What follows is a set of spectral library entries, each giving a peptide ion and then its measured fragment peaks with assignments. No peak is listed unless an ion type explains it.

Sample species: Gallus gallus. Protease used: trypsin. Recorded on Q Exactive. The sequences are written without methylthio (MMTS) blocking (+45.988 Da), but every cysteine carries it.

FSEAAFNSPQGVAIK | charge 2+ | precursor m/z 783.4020
- 1202.649 : 15.2 [y12]
- 1131.618 : 32.6 [y11]
- 1060.579 : 53.4 [y10]
- 1043.547 : 7.4 [y10-NH3]
- 913.521 : 41.3 [y9]
- 896.474 : 8.9 [y9-NH3]
- 799.475 : 28.9 [y8]
- 712.429 : 52.3 [y7]
- 566.303 : 7.6 [y11^2]
- 506.229 : 8.8 [b5]
- 435.187 : 13.5 [b4]
- 430.301 : 4.1 [y4]
- 382.208 : 8.9 [internal-PQGV]
- 364.150 : 16.8 [b3]
- 359.156 : 13.6 [internal-SEAA]
- 349.152 : 4.3 [internal-FNS]
- 346.140 : 31.3 [b3-H2O]
- 331.227 : 25.4 [y3]
- 288.118 : 32.3 [internal-SEA]
- 270.109 : 8.0 [internal-SEA-H2O]
- 235.107 : 21.9 [b2]
- 207.113 : 19.9 [a2]
- 147.112 : 33.7 [y1]
- 130.085 : 12.1 [y1-NH3]
- 120.081 : 100.0 [immonium F]
- 102.055 : 17.9 [immonium E]
- 101.071 : 14.3 [immonium Q]
Confidence in the match: secure